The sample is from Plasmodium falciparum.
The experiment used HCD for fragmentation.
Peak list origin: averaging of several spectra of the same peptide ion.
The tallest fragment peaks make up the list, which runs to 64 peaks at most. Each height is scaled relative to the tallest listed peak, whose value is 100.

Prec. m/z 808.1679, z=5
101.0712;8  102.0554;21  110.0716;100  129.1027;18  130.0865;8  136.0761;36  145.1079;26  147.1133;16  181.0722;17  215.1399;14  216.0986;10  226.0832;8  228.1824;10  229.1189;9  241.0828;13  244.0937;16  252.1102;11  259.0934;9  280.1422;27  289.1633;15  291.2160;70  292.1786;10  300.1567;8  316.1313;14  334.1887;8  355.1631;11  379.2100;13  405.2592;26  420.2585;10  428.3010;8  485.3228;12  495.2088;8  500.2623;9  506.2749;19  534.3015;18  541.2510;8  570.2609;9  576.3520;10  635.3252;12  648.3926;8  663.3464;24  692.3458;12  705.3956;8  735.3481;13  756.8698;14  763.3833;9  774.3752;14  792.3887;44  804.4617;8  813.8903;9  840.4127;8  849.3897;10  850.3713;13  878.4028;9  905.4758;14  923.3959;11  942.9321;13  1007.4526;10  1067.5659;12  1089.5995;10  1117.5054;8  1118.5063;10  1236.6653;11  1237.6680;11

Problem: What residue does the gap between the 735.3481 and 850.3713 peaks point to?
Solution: The residue matching the gap of 115.0232 is aspartate (D), residue mass 115.0269.

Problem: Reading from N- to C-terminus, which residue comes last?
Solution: K, that is, lysine.

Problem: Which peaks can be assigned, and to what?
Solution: [(291.2160, "y1"), (405.2592, "y2"), (534.3015, "y3"), (663.3464, "y4"), (792.3887, "y5"), (905.4758, "y6"), (292.1786, "b1"), (506.2749, "b3"), (735.3481, "b5"), (850.3713, "b6"), (635.3252, "b8^2"), (692.3458, "b9^2"), (756.8698, "b10^2"), (813.8903, "b11^2"), (878.4028, "b12^2"), (942.9321, "b13^2"), (1007.4526, "b14^2"), (923.3959, "b20^3"), (774.3752, "y5-18"), (216.0986, "int(NE-28)"), (226.0832, "int(NE-18)"), (241.0828, "int(EE-18)"), (244.0937, "int(NE)"), (252.1102, "int(HN)"), (259.0934, "int(EE)"), (102.0554, "E immonium"), (110.0716, "H immonium"), (145.1079, "tag ion")]

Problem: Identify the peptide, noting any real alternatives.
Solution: [+144.1021]-FVDNDDK[+144.1021]FNENEEENEMHNEINHLEEENK[+144.1021]
Confidence: 0.99

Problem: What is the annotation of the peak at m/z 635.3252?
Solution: m/z: 635.3252 | Ion: b8^2 | Description: the first 8 residues (FVDNDDKF), charge 2+

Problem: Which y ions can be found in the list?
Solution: y1, y2, y3, y4, y5 and y6.

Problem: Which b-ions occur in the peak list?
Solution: b1, b3, b5, b6, b8, b9, b10, b11, b12, b13, b14 and b20.